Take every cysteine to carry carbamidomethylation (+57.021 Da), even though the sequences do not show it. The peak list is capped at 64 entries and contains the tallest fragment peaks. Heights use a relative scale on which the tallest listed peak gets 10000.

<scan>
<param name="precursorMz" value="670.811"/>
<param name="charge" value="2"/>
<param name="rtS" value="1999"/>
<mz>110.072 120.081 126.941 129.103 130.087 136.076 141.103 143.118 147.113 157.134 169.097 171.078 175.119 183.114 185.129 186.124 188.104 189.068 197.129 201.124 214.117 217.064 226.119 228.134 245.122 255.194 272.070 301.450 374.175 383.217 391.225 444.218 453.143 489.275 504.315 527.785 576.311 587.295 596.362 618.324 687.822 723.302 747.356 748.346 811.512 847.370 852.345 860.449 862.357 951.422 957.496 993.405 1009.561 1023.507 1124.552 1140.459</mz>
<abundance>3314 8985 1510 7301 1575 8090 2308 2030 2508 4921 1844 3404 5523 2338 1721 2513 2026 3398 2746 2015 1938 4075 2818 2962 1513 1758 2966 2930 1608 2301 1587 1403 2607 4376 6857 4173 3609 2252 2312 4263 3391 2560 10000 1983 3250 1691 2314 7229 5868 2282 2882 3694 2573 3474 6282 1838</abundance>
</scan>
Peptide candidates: {"M[Oxidation]S[Dehydrated]TYLEEVQSR": 0.85}
Mods: oxidation on M1 and dehydration on S2 | Chemical formula: C56H89N15O21S | Theoretical neutral mass: 1339.6078 Da | Cleavages seen: 8 of 10 | Source protein: Apolipoprotein Ea (apoea, Q503V2) | Position in protein: 163-173 | Protein's organism: Danio rerio | Observed mass: 1339.607 Da
Labelled peaks:
- 136.08: Imm-Y
- 175.12: y1
- 189.07: a2
- 217.06: b2
- 245.12: y2-NH3
- 489.28: y4
- 618.32: y5
- 723.30: b6
- 747.36: y6
- 852.35: b7
- 860.45: y7
- 951.42: b8
- 1023.51: y8
- 1124.55: y9

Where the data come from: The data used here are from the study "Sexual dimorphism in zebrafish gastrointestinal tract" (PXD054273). Material from Danio rerio was analysed. Label-free proteomics of the zebrafish gastrointestinal tract to identify proteins underlying sexual dimorphism in digestion, absorption and drug metabolism. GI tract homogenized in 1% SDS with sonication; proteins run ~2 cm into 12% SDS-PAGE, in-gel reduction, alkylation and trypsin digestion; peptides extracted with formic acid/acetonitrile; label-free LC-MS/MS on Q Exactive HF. Conditions of this sample: material: gastrointestinal tract. Cleaved with trypsin. How were the spectra acquired? On Q Exactive HF, using HCD.